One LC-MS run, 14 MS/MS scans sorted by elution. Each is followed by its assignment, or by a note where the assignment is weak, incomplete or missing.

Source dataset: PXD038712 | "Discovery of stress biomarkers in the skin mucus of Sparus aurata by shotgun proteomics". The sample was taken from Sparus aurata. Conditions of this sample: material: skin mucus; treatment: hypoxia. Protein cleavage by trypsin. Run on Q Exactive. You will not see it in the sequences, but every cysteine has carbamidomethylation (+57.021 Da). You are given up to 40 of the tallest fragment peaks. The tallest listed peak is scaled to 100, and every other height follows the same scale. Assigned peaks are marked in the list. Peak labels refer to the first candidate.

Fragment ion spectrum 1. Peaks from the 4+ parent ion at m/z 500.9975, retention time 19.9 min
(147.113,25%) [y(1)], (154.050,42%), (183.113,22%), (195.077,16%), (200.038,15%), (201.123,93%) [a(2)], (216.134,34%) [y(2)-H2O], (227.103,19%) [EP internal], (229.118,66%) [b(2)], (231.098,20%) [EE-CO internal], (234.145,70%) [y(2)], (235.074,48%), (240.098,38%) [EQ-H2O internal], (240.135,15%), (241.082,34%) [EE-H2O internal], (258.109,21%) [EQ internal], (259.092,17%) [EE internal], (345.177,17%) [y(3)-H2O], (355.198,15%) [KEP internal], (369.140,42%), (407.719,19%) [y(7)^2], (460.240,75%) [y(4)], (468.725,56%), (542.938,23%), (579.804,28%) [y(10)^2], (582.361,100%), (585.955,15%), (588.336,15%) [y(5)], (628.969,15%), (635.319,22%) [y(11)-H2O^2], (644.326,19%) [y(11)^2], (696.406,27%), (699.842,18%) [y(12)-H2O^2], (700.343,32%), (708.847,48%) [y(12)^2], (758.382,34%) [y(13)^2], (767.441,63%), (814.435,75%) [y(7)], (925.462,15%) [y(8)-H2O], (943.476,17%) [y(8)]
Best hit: VEEQVEESKEPEKPESK, probability 99%
PTMs: none
Monoisotopic mass: 1999.9586 Da
Matched intensity: 62%
Bonds covered: 11 of 16
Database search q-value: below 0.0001
Protein's organism: Sparus aurata
Residues whose order the peaks leave open: V1-E2, E3-Q4, S8-K9, P11-E12, P14-E15

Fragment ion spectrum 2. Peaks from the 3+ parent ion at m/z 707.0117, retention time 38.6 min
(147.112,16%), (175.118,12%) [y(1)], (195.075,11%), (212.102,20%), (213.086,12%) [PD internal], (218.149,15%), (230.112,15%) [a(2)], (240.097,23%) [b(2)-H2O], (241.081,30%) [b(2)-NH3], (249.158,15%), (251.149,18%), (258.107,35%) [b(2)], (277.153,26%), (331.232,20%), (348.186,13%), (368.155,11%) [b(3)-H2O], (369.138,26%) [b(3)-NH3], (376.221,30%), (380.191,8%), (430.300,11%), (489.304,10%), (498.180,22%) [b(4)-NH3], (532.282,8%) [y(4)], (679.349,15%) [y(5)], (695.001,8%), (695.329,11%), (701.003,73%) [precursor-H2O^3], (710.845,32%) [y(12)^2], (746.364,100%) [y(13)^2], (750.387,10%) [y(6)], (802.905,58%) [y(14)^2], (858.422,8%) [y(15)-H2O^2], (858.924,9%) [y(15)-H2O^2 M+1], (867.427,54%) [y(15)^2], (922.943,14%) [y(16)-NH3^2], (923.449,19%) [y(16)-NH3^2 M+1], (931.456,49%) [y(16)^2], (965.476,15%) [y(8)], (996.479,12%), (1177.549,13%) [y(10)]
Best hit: QEQEIASRPDNTAFTQQR, probability 99%
PTMs: none
Monoisotopic mass: 2118.0090 Da
Matched intensity: 73%
Bonds covered: 11 of 17
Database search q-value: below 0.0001
Protein's organism: Sparus aurata
Residues whose order the peaks leave open: Q1-E2, S7-R8, P9-D10, N11-T12, T15-Q17

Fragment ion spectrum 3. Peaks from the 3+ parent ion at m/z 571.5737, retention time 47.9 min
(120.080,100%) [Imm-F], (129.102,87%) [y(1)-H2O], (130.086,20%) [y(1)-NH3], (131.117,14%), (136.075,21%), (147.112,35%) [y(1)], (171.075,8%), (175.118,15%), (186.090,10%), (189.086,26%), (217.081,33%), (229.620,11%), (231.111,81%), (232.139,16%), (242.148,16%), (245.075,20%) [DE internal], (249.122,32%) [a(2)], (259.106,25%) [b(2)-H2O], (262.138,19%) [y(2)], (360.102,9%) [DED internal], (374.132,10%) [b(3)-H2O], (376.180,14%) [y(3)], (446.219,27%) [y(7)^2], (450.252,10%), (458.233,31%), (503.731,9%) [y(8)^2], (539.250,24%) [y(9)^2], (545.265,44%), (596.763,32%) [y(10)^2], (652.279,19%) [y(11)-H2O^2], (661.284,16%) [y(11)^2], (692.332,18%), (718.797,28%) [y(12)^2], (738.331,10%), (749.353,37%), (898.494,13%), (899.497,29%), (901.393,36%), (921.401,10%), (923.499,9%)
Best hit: EFDEDADDRMINDK, probability 99%
PTMs: none
Monoisotopic mass: 1711.6995 Da
Matched intensity: 52%
Bonds covered: 9 of 13
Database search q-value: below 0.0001
Protein's organism: Sparus aurata
Residues whose order the peaks leave open: E1-F2, D8-I11
Likely co-fragmented peptide: SEYDRGVNTFSPEGR [z=3] - 175.118 -> y(1) | 217.081 -> b(2) | 232.139 -> y(2) | 458.233 -> y(4) | 545.265 -> y(5) | 692.332 -> y(6) | 921.401 -> b(8)

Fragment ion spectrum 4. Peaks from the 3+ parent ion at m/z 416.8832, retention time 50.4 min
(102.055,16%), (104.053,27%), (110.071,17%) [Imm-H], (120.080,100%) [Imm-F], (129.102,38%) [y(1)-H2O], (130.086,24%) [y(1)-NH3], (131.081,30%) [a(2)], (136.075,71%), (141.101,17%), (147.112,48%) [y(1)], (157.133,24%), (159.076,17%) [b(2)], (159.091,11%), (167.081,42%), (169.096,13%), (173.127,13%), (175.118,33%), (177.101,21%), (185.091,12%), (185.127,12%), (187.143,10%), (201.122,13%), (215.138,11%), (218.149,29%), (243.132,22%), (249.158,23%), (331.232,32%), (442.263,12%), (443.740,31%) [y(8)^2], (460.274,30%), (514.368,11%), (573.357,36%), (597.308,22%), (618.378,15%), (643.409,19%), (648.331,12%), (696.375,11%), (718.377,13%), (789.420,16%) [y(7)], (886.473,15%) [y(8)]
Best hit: ASGFPASFHTVK, probability 90%
PTMs: none
Monoisotopic mass: 1247.6299 Da
Matched intensity: 35%
Bonds covered: 4 of 11
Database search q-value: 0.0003
Residues whose order the peaks leave open: A1-S2, G3-F4, A6-V11

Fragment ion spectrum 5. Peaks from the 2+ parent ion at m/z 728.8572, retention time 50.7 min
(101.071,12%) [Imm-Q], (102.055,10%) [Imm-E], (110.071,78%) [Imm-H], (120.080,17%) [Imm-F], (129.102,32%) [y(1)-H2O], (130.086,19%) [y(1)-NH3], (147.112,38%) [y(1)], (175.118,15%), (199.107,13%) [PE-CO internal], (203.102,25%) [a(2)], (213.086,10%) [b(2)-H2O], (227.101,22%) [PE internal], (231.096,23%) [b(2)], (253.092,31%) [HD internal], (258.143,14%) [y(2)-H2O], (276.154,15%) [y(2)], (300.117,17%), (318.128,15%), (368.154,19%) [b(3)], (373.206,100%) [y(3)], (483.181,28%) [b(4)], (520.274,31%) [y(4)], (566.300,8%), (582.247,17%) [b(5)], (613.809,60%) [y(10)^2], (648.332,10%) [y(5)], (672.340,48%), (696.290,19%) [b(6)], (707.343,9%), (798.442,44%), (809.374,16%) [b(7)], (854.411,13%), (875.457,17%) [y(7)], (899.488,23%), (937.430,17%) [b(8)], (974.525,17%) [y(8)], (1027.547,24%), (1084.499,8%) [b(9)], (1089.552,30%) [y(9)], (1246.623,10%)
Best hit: TEHDVNIQFPEK, probability 99%
PTMs: none
Monoisotopic mass: 1455.6994 Da
Matched intensity: 77%
Bonds covered: 10 of 11
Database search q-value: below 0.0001
Protein's organism: Sparus aurata
Residues whose order the peaks leave open: T1-E2

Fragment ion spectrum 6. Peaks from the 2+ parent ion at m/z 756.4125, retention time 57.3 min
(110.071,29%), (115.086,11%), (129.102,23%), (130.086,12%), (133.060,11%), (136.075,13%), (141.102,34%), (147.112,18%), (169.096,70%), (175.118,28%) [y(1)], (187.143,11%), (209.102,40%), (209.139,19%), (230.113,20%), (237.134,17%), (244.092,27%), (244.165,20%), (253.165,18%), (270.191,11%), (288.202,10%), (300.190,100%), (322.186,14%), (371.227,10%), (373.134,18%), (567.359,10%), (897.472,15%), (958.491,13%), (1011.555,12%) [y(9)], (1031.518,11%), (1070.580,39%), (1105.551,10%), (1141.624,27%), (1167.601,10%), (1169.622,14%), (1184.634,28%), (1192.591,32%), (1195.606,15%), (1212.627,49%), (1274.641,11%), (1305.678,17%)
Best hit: TAAASVQVQVEPVGR, probability 60%; another sequence or form, probability 40%

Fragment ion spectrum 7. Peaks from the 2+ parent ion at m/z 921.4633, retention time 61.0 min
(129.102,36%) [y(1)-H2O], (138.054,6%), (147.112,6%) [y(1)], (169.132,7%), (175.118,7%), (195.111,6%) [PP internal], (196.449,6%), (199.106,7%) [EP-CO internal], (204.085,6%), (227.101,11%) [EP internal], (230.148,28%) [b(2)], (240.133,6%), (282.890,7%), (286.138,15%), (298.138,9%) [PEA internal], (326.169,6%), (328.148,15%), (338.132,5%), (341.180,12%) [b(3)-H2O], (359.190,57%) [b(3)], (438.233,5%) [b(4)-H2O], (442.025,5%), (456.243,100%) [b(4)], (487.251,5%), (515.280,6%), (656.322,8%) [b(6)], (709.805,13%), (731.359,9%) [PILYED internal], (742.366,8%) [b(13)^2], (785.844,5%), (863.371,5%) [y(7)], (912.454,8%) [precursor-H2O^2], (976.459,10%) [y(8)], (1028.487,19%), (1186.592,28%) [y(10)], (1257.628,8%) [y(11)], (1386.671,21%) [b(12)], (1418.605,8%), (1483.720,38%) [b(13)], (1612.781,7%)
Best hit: TKEPEAPILYEDPPDK, probability 99%
PTMs: none
Monoisotopic mass: 1840.9095 Da
Matched intensity: 73%
Bonds covered: 10 of 15
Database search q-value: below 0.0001
Protein's organism: Sparus aurata
Residues whose order the peaks leave open: T1-K2, P7-I8, Y10-D12, P14-D15

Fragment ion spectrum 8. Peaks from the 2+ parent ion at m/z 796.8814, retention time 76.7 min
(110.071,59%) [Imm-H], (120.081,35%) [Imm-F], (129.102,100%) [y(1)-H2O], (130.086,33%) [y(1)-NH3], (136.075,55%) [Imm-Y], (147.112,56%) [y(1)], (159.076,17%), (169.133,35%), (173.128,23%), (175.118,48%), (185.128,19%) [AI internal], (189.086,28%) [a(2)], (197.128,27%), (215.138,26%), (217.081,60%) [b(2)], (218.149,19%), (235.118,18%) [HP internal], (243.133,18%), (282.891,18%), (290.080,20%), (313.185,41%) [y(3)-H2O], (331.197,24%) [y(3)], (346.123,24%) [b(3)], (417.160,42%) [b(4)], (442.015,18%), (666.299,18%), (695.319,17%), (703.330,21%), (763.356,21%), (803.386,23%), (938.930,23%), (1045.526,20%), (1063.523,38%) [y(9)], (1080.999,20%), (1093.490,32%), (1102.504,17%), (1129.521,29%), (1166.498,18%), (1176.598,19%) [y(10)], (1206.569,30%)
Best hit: SEEAIYDVAFHPSK, probability 90%
PTMs: none
Monoisotopic mass: 1591.7518 Da
Matched intensity: 54%
Bonds covered: 6 of 13
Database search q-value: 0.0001
Protein's organism: Sparus aurata
Residues whose order the peaks leave open: S1-E2, Y6-H11, P12-S13

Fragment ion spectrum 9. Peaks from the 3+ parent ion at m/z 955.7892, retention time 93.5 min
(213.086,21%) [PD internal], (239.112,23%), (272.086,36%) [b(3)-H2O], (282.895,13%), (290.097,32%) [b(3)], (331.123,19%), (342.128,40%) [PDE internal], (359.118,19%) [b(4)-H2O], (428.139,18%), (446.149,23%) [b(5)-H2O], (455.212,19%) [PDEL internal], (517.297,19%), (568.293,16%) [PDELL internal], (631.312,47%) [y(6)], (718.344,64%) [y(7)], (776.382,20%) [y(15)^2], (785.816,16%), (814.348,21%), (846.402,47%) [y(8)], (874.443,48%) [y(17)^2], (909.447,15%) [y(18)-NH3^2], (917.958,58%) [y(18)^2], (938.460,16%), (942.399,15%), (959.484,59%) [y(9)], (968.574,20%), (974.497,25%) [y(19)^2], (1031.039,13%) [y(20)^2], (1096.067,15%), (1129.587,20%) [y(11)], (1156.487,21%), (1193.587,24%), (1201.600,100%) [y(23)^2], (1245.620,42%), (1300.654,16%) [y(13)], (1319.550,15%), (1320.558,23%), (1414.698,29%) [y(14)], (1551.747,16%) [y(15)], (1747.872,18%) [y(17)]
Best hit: SSDSSPDELLSPVHNGNGILQSPNTGSR, probability 99%
PTMs: none
Monoisotopic mass: 2864.3537 Da
Matched intensity: 72%
Bonds covered: 14 of 27
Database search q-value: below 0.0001
Protein's organism: Sparus aurata
Residues whose order the peaks leave open: S1-D3, P6-E8, P12-V13, G16-N17, G18-I19, P23-R28

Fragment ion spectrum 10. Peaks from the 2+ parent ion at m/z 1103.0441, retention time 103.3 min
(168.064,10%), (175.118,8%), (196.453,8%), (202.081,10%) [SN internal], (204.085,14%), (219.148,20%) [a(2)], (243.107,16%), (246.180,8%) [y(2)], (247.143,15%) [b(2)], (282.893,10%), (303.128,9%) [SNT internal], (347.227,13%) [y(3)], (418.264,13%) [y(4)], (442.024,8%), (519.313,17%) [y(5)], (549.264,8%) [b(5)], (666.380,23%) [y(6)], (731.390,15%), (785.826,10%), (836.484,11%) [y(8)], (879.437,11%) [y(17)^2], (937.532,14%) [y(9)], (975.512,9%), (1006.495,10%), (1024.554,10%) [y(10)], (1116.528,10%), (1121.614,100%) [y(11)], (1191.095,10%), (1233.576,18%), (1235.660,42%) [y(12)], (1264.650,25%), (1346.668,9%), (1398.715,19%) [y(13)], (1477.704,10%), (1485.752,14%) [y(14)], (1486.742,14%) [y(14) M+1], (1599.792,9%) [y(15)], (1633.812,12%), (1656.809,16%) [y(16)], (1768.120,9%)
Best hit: VFSNTGNSYNPSTGIFTATVK, probability 99%
PTMs: none
Monoisotopic mass: 2204.0750 Da
Matched intensity: 64%
Bonds covered: 16 of 20
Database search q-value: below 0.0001
Protein's organism: Sparus aurata
Residues whose order the peaks leave open: V1-F2, S3-N4, G14-I15, V20-K21

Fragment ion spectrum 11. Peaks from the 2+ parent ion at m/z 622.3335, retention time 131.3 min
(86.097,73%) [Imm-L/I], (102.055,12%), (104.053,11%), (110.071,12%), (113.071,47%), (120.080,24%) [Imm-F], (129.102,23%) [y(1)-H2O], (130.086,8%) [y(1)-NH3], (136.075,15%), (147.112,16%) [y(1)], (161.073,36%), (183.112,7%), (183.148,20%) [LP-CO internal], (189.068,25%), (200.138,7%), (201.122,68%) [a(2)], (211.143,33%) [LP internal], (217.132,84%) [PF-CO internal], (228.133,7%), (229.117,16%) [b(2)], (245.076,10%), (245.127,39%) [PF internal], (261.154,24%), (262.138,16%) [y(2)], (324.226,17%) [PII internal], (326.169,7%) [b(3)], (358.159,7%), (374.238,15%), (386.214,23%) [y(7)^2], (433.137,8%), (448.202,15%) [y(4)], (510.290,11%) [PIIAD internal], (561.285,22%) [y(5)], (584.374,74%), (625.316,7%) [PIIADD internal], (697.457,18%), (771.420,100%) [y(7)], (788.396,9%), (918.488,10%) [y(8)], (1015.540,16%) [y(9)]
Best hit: DLPFPIIADDK, probability 99%
PTMs: none
Monoisotopic mass: 1242.6496 Da
Matched intensity: 65%
Bonds covered: 7 of 10
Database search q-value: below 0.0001
Protein's organism: Sparus aurata
Residues whose order the peaks leave open: D1-L2, P5-I6, A8-D9

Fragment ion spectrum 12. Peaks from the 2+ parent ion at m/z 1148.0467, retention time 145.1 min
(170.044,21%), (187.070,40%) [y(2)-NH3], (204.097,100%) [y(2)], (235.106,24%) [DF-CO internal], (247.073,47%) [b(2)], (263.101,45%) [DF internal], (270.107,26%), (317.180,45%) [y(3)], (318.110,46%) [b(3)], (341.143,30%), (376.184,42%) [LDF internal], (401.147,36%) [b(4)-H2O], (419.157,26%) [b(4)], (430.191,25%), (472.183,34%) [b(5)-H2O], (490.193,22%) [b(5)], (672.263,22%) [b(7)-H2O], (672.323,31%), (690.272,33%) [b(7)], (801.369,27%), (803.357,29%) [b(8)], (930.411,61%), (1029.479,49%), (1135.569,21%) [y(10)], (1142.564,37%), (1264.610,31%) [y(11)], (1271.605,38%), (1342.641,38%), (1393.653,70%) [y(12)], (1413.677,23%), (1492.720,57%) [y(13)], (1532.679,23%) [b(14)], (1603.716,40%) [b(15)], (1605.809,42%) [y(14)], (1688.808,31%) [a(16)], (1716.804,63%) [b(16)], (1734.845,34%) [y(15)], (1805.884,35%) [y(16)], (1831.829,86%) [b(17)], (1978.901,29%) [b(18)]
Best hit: MDATAAELVEERDTALDFLGQ, probability 99%
PTMs: none
Monoisotopic mass: 2294.0736 Da
Matched intensity: 74%
Bonds covered: 16 of 20
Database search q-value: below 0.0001
Protein's organism: Sparus aurata
Residues whose order the peaks leave open: M1-D2, R12-T14, G20-Q21

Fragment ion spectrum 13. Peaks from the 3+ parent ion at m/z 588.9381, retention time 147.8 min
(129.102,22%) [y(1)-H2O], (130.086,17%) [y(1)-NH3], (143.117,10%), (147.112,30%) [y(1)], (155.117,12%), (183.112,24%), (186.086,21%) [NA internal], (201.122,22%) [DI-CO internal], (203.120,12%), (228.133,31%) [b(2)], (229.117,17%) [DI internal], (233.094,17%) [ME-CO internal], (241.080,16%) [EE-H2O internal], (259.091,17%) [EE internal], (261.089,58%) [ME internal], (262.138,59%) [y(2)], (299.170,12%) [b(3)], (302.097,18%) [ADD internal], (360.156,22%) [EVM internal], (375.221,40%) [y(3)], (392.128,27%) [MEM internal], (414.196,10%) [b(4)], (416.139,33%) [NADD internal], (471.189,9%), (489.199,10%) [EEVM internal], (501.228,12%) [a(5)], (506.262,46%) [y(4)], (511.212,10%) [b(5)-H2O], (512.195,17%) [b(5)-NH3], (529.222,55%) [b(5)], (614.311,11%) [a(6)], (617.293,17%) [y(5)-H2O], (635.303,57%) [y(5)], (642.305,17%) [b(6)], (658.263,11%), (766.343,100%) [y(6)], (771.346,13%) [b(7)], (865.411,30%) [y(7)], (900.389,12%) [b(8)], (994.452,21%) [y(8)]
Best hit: INADDIEEVMEMLDK, probability 99%
PTMs: none
Monoisotopic mass: 1763.7958 Da
Matched intensity: 92%
Bonds covered: 13 of 14
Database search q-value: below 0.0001
Protein's organism: Sparus aurata
Residues whose order the peaks leave open: I1-N2

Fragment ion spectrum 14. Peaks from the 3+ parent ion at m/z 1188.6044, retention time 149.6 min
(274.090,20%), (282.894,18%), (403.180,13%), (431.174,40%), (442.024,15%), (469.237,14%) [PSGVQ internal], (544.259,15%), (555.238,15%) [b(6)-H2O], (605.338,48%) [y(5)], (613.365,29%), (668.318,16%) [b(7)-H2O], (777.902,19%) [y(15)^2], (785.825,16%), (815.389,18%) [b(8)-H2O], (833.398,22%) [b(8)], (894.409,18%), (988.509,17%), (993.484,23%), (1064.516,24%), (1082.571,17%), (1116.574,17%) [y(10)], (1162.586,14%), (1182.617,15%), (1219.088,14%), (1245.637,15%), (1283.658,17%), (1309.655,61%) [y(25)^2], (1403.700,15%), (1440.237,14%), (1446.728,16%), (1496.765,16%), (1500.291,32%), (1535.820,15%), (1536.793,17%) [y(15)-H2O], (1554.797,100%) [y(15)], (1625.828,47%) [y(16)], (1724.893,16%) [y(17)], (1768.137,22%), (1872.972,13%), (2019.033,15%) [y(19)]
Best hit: GDGTELLFIPSGVQMFFVAPGGQVSSLSHPGYLR, probability 60%; another sequence or form, probability 40%